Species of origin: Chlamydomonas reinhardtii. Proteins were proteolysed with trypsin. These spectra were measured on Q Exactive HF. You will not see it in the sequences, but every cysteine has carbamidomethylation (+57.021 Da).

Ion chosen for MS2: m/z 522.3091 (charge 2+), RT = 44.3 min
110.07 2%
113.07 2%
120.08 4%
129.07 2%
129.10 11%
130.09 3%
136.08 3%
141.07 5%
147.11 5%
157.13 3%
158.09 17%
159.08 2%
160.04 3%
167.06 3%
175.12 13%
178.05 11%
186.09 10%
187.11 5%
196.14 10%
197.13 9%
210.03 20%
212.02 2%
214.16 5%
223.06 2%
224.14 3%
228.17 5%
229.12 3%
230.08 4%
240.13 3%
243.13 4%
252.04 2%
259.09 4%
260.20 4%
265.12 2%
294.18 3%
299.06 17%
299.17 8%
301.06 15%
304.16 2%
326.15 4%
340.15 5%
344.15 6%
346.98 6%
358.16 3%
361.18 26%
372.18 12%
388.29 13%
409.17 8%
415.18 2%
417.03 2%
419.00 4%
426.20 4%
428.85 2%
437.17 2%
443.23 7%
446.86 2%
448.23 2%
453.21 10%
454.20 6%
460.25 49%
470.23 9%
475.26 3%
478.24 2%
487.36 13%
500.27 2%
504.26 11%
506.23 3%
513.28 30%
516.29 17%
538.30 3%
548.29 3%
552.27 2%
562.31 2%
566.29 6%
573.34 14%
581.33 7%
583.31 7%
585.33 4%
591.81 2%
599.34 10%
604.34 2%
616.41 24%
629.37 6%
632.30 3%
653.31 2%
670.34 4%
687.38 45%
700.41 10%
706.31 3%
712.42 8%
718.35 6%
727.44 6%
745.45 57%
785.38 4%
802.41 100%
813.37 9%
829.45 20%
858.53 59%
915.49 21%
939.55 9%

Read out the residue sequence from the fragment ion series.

Precursor neutral mass is 1042.604 Da (m/z 522.3091, charge state 2+).

y ladder from the C-terminus, baseline water + proton = 19.018:
y1 147.11: +128.09 = K
y2 260.20: +113.09 = L/I
y3 388.29: +128.09 = K
y4 487.36: +99.07 = V
y5 616.41: +129.05 = E
y6 745.45: +129.04 = E
y7 858.53: +113.08 = L/I
Delta (MH+ - last y): 185.08 = a gap that fits A + N, or G + Q (order open)

b ions in order from the N-terminus, measured from a proton (1.007):
b2 186.09: +185.08 = a gap that fits A + N, or G + Q (order open)
b3 299.17: +113.08 = L/I

Together the steps give <185.08>LEEVKLK, with each open stretch written as its mass. Leu and Ile weigh the same, so both are written L.

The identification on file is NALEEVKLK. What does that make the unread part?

Gap 185.08 -> NA (185.080)
Whole peptide: calculated 1042.602 Da, measured 1042.604.

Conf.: 99%
Explained peaks:
ion	m/z
y7	858.53
y6	745.45
y5	616.41
a2	158.09
y4	487.36
y3	388.29
LEE internal	372.18
y1-H2O	129.10
b2	186.09
b3	299.17
y6-H2O	727.44
y1	147.11
EEV-H2O internal	340.15
y2	260.20
y1-NH3	130.09
EEV internal	358.16
Further peaks fit a co-eluting peptide: QLDNIVGER [z=2] - y1 175.12, y2 304.16, y3 361.18, y4 460.25, y6 687.38, y7 802.41, y8 915.49